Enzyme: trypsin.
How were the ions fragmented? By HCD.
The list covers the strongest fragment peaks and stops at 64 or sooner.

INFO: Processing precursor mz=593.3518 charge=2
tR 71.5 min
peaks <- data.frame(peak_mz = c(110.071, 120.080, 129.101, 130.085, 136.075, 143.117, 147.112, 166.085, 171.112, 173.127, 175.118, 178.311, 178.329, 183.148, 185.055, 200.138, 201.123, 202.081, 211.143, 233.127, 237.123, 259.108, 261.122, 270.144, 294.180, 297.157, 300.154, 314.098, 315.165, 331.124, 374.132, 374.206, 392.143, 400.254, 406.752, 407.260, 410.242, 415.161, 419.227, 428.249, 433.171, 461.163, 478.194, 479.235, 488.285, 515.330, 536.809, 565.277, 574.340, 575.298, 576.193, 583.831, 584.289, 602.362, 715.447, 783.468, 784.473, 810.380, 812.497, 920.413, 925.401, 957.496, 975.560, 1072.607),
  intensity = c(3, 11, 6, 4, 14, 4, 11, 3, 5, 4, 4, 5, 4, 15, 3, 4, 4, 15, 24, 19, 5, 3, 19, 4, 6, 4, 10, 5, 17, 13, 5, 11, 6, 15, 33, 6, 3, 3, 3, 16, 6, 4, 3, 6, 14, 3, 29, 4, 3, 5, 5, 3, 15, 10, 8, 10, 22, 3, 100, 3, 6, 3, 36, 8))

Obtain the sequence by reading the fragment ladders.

Given a precursor m/z of 593.3518 and a charge of 2+, the neutral mass equals 1184.689 Da.

Start at 19.018 (water plus a proton) and follow the y series from the C-terminus:
y1 175.118: +156.100 = R
y? 515.330: +340.212 = an unassigned stretch
y? 602.362: +87.032 = S
y? 715.447: +113.085 = L/I
y? 812.497: +97.050 = P
y? 975.560: +163.063 = Y
y? 1072.607: +97.047 = P
Gap between the last y ion and the whole peptide (MH+): 113.09 = L/I

The b-ion series, read from the N-terminus, with a start of 1.007 (one proton):
b2 211.143: +210.136 = tentatively L/I + P, order unknown
b3 374.206: +163.063 = Y

What the steps support is LPYPLS[340.212 Da]R; they leave the rest open. Read L as L or I.

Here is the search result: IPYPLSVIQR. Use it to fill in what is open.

The gap of 340.212 is VIQ, calculated 340.211.
Its calculated mass is 1184.692 Da, and the precursor gives 1184.689.

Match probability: 99%
Ions assigned: 175.118 -> y1 | 515.330 -> y4 | 602.362 -> y5 | 715.447 -> y6 | 812.497 -> y7 | 406.752 -> y7^2+ | 975.560 -> y8 | 488.285 -> y8^2+ | 1072.607 -> y9 | 536.809 -> y9^2+ | 211.143 -> b2 | 374.206 -> b3 | 183.148 -> a2 | 173.127 -> internal LS-CO | 201.123 -> internal LS | 233.127 -> internal PY-CO | 261.122 -> internal PY | 428.249 -> internal SVIQ | 136.075 -> imm. Y